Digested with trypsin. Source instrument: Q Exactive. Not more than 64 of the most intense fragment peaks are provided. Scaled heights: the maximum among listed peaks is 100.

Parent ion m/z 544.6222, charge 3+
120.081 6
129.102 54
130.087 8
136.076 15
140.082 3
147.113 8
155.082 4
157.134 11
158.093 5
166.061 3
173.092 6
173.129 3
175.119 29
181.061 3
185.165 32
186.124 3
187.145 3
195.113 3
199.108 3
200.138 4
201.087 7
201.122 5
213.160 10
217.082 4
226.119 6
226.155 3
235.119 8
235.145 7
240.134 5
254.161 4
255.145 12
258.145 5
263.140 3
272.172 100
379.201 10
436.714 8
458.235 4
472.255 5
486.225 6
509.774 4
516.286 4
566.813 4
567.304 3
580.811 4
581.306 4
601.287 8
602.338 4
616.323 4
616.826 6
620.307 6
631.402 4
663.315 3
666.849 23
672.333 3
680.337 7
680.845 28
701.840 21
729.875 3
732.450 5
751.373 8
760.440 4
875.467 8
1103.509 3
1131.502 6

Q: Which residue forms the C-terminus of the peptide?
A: R, that is, arginine.

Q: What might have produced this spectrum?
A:
- LVYVREDREAEPR | 0.99

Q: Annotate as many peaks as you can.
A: 136.076 immonium Y, 158.093 y1-NH3, 173.092 int. EA-CO, 175.119 y1, 185.165 a2, 201.087 int. EA, 213.160 b2, 235.145 int. VY-CO, 254.161 y2-H2O, 255.145 y2-NH3, 263.140 int. VY, 272.172 y2, 379.201 y6 2+, 436.714 y7 2+, 472.255 y4, 516.286 b8 2+, 580.811 b9 2+, 601.287 y5, 616.323 b10 2+, 616.826 b10 2+ isotope, 620.307 y10-NH3 2+, 631.402 b5, 672.333 b11-NH3 2+, 680.845 b11 2+, 701.840 y11-NH3 2+, 751.373 y12-NH3 2+, 760.440 b6, 875.467 b7